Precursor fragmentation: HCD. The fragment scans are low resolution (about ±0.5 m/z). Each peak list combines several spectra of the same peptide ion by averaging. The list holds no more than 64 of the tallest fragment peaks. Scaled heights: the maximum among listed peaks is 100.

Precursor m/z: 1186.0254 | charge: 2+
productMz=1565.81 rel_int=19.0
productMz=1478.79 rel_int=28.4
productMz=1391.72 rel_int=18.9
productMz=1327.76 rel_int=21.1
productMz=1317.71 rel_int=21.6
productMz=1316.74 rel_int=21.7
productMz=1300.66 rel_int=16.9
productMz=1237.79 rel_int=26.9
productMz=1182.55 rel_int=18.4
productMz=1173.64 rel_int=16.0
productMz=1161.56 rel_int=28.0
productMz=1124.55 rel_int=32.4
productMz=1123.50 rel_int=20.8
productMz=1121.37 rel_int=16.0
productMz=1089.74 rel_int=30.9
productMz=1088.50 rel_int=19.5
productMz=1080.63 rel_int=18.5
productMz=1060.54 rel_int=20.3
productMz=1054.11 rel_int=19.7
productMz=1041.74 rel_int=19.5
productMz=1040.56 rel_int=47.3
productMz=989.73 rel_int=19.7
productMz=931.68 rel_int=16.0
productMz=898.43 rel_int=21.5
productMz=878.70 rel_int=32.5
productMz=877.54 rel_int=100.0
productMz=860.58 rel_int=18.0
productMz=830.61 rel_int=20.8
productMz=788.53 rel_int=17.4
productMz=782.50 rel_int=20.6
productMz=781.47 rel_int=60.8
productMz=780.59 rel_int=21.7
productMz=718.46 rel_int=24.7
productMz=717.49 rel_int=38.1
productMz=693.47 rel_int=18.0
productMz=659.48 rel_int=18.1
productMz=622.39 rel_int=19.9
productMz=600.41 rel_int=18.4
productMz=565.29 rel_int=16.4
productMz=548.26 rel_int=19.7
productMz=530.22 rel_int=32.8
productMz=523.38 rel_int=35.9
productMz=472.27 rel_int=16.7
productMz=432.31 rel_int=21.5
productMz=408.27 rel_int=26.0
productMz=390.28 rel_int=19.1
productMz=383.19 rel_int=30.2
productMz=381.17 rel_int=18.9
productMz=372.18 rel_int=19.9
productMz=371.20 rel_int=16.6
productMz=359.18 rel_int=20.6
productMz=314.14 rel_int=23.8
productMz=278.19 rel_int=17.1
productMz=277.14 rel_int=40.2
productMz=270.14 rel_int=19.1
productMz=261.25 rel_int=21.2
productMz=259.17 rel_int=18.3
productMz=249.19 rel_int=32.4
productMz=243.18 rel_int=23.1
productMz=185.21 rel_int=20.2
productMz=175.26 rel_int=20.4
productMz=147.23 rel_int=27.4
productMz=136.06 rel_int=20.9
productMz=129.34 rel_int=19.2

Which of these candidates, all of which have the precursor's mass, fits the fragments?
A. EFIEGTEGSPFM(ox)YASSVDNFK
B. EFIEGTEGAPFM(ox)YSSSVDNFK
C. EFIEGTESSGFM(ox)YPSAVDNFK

Candidate C. How many b and y ions does each candidate match? 9 for A, 9 for B and 15 for C.

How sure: confident, 99%
Assigned peaks:
* 136.06 = immonium Y
* 147.23 = y1+
* 249.19 = a2+
* 259.17 = b2-H2O+
* 277.14 = b2+
* 390.28 = b3+
* 408.27 = y3+
* 523.38 = y4+
* 622.39 = y5+
* 659.48 = b6-H2O+
* 693.47 = y6+
* 780.59 = y7+
* 788.53 = b7-H2O+
* 860.58 = y8-NH3+
* 877.54 = y8+
* 878.70 = y8+ iso1
* 898.43 = y16++
* 1040.56 = y9+
* 1041.74 = y9+ iso1
* 1316.74 = y11-H2O+
* 1391.72 = y12+
* 1478.79 = y13+
* 1565.81 = y14+